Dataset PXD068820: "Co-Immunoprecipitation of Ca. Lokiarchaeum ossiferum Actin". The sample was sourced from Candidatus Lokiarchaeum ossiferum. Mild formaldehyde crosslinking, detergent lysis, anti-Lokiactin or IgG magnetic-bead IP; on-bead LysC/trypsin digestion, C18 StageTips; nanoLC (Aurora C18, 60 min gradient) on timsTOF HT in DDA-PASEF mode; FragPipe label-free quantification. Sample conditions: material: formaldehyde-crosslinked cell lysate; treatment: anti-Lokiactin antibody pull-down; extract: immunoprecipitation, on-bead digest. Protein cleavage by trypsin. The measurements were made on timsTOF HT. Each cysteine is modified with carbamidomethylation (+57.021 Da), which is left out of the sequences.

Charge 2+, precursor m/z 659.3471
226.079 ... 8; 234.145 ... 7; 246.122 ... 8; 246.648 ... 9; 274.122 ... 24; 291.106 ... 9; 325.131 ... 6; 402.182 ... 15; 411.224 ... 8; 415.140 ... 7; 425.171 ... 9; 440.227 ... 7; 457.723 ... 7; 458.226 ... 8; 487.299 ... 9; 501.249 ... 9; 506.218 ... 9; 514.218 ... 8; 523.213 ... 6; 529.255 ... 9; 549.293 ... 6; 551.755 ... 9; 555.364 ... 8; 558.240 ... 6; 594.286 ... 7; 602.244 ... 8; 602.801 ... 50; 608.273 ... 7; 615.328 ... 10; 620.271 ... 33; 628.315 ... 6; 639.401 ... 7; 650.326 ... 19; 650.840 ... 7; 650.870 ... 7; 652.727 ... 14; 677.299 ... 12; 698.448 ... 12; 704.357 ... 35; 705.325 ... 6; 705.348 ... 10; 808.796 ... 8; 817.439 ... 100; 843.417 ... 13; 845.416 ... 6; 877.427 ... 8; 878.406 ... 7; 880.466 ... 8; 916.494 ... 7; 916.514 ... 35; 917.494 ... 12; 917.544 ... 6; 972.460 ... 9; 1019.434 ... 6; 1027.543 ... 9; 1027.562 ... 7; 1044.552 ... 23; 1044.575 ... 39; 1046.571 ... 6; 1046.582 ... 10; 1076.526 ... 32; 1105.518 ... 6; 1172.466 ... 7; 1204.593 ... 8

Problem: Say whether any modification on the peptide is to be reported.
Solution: None.

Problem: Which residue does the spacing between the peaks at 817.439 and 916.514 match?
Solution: The distance between the peaks is 99.075, which fits the residue mass of valine (V), 99.068.

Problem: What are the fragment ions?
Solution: 234.145 [y2], 704.357 [y6], 817.439 [y7], 916.514 [y8], 1044.575 [y9], 1204.593 [y10], 602.801 [y10²⁺], 274.122 [b2], 402.182 [b3], 501.249 [b4], 1027.543 [y9-NH3], 594.286 [y10-NH3²⁺], 650.840 [prec-NH3²⁺]

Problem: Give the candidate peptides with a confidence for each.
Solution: ICQVLNNELSK
Probability: 99%
Other candidates: n/a

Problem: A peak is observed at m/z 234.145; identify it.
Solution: mz=234.145; ion=y2; description=the last 2 residues (SK), charge 1+